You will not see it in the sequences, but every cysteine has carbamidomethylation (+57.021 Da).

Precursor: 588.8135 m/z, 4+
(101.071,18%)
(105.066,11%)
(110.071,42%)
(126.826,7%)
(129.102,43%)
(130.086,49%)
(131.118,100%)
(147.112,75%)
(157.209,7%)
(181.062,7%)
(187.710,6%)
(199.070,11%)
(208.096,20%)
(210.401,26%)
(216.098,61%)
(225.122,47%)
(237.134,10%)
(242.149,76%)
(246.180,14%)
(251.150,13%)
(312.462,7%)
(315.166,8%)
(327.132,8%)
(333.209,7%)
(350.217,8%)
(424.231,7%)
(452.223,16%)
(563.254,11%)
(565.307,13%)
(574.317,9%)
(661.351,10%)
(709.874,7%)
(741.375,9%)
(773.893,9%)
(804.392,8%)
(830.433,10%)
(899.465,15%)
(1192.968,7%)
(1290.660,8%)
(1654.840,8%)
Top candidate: IQSQVHLQQSGSELRSPGSSVK (confidence 90%)
Modified residues: none; Formula: C98H166N32O35; Theoretical neutral mass: 2351.2193 Da; Bond coverage: 9 of 21; Protein: Immunoglobulin heavy variable V15-2 (Ighv15-2, A0A0A6YX72); Neutral mass: 2351.225 Da
Ions assigned: 242.149: b2, 147.112: y1, 216.098: QS internal, 130.086: y1-NH3, 225.122: b2-NH3, 129.102: y1-H2O, 110.071: imm H, 101.071: imm Q, 452.223: SQVH internal, 246.180: y2, 251.150: HL internal, 237.134: VH internal, 661.351: y7, 830.433: y16^2, 574.317: y6, 773.893: y15^2, 1290.660: y13, 315.166: SQV internal, 350.217: VHL internal, 333.209: y3

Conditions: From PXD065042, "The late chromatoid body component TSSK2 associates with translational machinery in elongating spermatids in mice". This sample is of Mus musculus origin. Conditions of this sample: strain: C57BL/6; material: testis lysate; treatment: anti-TSSK2 immunoprecipitation; extract: co-immunoprecipitation on Protein G beads. The proteins were cleaved with trypsin. Run on Q Exactive HF, fragmented with HCD.